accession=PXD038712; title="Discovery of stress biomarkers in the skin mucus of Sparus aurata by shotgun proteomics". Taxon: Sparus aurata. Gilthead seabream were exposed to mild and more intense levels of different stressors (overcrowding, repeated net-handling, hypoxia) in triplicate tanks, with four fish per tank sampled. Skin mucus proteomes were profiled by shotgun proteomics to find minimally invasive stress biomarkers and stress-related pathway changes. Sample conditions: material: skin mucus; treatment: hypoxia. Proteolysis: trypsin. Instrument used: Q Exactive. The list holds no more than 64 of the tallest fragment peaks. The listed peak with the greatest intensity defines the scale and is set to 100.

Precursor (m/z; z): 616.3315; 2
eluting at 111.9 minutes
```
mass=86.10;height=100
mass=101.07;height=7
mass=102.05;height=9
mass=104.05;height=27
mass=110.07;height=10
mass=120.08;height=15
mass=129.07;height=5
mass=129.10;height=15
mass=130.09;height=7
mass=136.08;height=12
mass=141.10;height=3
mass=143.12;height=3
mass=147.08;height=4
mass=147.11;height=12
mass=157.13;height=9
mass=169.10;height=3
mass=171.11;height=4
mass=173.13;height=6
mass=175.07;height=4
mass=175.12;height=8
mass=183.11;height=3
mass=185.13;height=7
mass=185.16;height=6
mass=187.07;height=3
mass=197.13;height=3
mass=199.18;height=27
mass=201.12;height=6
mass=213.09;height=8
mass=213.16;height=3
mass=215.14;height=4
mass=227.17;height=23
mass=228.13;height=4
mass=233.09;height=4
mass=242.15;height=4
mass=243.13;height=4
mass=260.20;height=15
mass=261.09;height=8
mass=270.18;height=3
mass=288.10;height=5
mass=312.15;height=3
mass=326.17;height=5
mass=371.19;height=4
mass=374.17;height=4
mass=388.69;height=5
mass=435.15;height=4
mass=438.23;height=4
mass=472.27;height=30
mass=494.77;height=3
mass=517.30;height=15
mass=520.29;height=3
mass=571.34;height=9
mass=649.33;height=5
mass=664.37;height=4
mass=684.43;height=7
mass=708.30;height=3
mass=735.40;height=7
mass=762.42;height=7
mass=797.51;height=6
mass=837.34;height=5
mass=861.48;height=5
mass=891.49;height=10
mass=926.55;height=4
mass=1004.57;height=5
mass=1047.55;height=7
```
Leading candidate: SSMELLVPDLK - 0.99
PTMs: none; Explained intensity: 56%; Cleavages seen: 8 of 10; Measured neutral mass: 1230.648 Da
Peak assignments: 86.10 (immonium L/I); 102.05 (immonium E); 104.05 (immonium M); 129.10 (y1-H2O+); 130.09 (y1-NH3+); 147.08 (a2+); 147.11 (y1+); 175.07 (b2+); 185.16 (int. LV-CO); 197.13 (int. VP); 213.09 (int. PD); 213.16 (int. LV); 215.14 (int. EL-CO); 233.09 (int. ME-CO); 243.13 (int. EL); 260.20 (y2+); 261.09 (int. ME); 288.10 (b3-H2O+); 312.15 (int. VPD); 326.17 (int. PDL); 374.17 (int. MEL); 435.15 (b4+); 472.27 (y4+); 520.29 (y9-H2O++); 571.34 (y5+); 684.43 (y6+); 797.51 (y7+); 926.55 (y8+)
Likely also present: ILIGVAFPTATK (2+, m/z 615.88): 227.17 (b2+); 517.30 (y5+); 664.37 (y6+); 735.40 (y7+); 891.49 (y9+); 1004.57 (y10+)